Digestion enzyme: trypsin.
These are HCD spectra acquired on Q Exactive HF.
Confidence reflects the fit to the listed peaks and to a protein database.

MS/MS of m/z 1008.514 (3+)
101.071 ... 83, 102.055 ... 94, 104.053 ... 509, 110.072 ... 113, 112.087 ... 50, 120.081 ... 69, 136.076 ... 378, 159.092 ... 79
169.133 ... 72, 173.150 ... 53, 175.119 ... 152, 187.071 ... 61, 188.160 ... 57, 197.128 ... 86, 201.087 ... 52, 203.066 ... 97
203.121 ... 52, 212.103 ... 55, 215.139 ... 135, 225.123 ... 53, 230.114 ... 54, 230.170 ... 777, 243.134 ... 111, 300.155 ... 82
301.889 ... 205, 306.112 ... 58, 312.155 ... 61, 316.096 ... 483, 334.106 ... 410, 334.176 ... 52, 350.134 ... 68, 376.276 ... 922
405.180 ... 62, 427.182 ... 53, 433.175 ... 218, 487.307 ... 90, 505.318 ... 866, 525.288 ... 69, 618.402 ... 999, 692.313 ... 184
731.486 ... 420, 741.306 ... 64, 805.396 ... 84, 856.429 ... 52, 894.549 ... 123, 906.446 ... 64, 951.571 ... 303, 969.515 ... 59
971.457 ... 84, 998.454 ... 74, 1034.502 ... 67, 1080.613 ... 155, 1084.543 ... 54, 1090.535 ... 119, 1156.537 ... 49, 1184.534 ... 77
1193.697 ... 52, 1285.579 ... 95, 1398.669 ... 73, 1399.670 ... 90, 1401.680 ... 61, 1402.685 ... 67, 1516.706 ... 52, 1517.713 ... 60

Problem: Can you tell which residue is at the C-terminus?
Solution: Lysine, symbol K.

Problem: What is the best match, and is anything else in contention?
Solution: DSMVLTWTRPVDDGGAEIEGYILEK(tmt), probability 99%

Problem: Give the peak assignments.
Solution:
376.276  y1
505.318  y2
618.402  y3
731.486  y4
894.549  y5
951.571  y6
1080.613  y7
1193.697  y8
203.066  b2
334.106  b3
433.175  b4
1090.535  b9
1401.680  b12
1516.706  b13
487.307  y2-18
316.096  b3-18
306.112  a3
405.180  a4
169.133  int(PV-28)
187.071  int(EG)
197.128  int(PV)
201.087  int(AE)
215.139  int(LT)
225.123  int(EI-18)
243.134  int(EI)
300.155  int(IEG)
312.155  int(PVD)
334.176  int(GYI)
350.134  int(EGY)
427.182  int(PVDD)
102.055  immonium E
104.053  immonium M
112.087  immonium R-17
136.076  immonium Y
159.092  immonium W
230.170  intact tag
1402.685  b12+i
1517.713  b13+i

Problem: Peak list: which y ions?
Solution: y1, y2, y3, y4, y5, y6, y7 and y8.

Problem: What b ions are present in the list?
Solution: b2, b3, b4, b9, b12 and b13.

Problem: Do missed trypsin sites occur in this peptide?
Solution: Missed sites: 0.